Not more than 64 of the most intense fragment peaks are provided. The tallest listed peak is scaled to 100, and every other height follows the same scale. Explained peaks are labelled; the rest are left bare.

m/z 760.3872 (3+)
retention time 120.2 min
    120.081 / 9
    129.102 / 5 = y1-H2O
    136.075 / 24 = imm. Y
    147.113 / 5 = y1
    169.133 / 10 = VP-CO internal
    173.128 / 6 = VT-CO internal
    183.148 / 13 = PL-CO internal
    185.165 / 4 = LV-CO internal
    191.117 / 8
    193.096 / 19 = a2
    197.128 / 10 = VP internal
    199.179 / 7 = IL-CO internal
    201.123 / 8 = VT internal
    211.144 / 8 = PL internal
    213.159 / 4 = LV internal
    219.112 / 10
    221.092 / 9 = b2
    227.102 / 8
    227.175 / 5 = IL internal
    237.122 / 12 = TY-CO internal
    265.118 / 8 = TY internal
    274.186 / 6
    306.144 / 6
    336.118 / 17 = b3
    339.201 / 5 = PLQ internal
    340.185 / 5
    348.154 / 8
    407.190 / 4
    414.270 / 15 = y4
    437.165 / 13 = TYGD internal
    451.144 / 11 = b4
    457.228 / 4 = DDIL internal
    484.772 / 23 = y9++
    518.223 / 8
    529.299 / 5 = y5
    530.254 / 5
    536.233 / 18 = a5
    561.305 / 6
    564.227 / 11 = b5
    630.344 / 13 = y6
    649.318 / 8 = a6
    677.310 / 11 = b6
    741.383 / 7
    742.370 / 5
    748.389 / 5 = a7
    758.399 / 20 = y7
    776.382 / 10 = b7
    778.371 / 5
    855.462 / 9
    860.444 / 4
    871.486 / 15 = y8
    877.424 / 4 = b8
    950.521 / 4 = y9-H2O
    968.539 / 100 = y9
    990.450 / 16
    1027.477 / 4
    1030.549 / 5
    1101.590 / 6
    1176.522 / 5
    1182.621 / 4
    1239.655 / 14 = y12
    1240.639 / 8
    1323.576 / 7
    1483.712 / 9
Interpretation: GYDDILVTYGDVPLQTDGPLK
Probability correct: 0.99
Molecular formula: C103H159N23O35
Monoisotopic mass: 2278.1369 Da
Precursor error: +1.3 ppm
Bond coverage: 15 of 20
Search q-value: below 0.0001
Measured neutral mass: 2278.140 Da

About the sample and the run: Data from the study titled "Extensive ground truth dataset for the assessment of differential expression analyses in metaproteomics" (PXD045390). Proteolytic enzyme: trypsin. For these measurements the instrument was Orbitrap Exploris 480 and fragmentation was done by HCD.